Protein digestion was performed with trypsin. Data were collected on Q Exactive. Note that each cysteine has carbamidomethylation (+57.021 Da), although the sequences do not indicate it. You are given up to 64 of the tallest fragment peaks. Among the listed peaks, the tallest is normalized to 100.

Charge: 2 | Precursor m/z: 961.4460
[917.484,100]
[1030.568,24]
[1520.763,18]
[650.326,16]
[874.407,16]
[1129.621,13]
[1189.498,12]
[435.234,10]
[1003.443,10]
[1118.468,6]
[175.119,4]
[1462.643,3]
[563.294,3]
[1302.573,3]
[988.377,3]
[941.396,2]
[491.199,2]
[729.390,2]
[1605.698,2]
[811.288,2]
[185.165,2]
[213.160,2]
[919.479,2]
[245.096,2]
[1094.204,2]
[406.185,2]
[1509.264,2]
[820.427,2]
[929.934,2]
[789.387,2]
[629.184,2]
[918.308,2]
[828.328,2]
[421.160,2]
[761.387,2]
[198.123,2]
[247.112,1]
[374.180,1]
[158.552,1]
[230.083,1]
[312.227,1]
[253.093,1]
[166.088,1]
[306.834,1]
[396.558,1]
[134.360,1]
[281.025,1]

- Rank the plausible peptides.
  DNDGPM[+15.9949]M[+15.9949]VLPAVSGAPYR (near certain, 99%)

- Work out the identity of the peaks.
  y1 = 175.119; internal VL-28 = 185.165; internal VL = 213.160; internal PM[+15.9949] = 245.096; internal M[+15.9949]V = 247.112; y3 = 435.234; internal PM[+15.9949]M[+15.9949]V = 491.199; y5 = 563.294; b6-17 = 629.184; y6 = 650.326; y15^2 = 789.387; y8 = 820.427; y9 = 917.484; b9-17 = 988.377; y10 = 1030.568; y14 = 1520.763

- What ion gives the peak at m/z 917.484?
  The peak at m/z 917.484 is y9: the last 9 residues (PAVSGAPYR), charge 1+.